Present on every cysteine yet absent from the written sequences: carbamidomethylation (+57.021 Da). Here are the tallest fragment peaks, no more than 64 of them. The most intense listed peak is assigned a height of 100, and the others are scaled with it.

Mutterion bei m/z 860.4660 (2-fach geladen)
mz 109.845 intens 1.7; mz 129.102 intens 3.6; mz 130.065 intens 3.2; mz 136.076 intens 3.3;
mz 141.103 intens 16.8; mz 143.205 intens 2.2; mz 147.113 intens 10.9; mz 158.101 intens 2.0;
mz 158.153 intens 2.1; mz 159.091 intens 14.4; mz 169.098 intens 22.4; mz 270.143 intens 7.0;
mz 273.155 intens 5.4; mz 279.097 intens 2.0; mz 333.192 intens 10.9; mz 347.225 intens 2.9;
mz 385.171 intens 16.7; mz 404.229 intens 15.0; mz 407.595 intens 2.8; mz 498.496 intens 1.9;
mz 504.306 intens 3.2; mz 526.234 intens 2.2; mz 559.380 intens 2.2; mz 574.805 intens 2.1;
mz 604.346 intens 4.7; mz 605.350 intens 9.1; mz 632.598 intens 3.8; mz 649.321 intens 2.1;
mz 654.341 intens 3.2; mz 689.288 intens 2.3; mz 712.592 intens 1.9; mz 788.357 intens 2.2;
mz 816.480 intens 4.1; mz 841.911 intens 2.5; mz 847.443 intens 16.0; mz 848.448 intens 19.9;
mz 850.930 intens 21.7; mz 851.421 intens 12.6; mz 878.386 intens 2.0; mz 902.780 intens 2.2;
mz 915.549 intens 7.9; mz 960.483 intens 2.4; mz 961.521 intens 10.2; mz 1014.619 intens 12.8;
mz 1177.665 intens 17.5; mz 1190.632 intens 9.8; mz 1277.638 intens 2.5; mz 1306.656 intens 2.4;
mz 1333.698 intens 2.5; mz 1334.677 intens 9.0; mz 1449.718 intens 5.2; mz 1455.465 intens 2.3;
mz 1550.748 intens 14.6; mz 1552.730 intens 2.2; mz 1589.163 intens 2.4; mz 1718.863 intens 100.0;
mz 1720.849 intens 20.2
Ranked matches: {"SGGVNQYVVQEVLSIK": 0.90}
Modified residues: none | Calculated mass: 1718.9203 Da | Precursor error: -1.7 ppm | Matched intensity: 14% | Backbone bonds with an ion: 7 of 15 | Protein's organism: Homo sapiens | Precursor neutral mass: 1718.917 Da | Order not shown by the fragments: S1-Q6, Q10-E11, V12-L13, S14-I15
Peaks accounted for:
y1 147.113
y3 347.225
y5 559.380
y7 816.480
y8 915.549
y9 1014.619
y10 1177.665
y1-H2O 129.102
b7-NH3 689.288
b8-NH3 788.357
immonium Y 136.076

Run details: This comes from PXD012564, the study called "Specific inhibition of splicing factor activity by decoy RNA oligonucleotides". The sample material stems from Homo sapiens. The sample: strain: HEK293; material: nuclear extract; extract: biotinylated RNA oligonucleotide pull-down. Proteolysis: trypsin. The spectra were recorded on Q Exactive. Fragment peaks have been charge-reduced to 1+ wherever their charge could be determined.